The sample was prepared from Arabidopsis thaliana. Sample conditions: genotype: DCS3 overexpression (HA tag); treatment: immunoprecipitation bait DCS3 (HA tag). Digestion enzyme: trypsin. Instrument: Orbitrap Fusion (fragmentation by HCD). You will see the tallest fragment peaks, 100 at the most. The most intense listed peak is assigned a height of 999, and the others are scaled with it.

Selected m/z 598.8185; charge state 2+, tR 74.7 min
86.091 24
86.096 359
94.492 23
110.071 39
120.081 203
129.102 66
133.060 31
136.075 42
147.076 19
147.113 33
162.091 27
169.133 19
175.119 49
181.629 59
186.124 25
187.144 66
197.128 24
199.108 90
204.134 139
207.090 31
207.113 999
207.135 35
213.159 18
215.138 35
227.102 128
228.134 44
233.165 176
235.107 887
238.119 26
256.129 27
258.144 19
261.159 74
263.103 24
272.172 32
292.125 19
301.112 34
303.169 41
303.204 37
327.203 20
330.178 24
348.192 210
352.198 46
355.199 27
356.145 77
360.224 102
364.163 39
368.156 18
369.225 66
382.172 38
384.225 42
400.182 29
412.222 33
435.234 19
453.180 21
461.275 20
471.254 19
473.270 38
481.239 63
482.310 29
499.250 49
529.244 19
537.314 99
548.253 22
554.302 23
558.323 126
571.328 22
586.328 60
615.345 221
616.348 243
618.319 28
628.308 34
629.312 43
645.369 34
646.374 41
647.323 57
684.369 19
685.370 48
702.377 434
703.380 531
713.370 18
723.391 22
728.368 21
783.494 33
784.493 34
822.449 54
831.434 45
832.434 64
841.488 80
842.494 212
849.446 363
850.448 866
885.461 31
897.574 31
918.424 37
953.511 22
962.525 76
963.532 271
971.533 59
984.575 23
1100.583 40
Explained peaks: a2+ = 207.113; b2+ = 235.107; y8+ = 702.377; y9+ = 849.446; L/I immonium = 86.096; y7+ = 615.345; b3+ = 348.192; F immonium = 120.081; int(FI-CO) = 233.165; y2+ = 204.134; y6+ = 558.323; y4+ = 360.224; int(PT) = 199.108; y10+ = 962.525; int(FI) = 261.159; y1-H2O+ = 129.102; y9-H2O+ = 831.434; y3+ = 303.204; y1+ = 147.113; int(PTGVG) = 412.222; int(GPT) = 256.129; int(PTGV) = 355.199; int(GPT-H2O) = 238.119; y2-H2O+ = 186.124; b3-H2O+ = 330.178; y5+ = 461.275; int(TGV) = 258.144; y8-H2O+ = 684.369
Shortlist:
- SFIFSGPTGVGK (very strong, 99%)
Molecular formula: C56H85N13O16
Precursor mass error: -1.1 ppm
Intensity explained: 51%
Backbone bonds with an ion: 10 of 11
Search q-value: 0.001
Observed mass: 1195.622 Da
Cleavage: one end was not made by the enzyme
Order taken from the database: S1-F2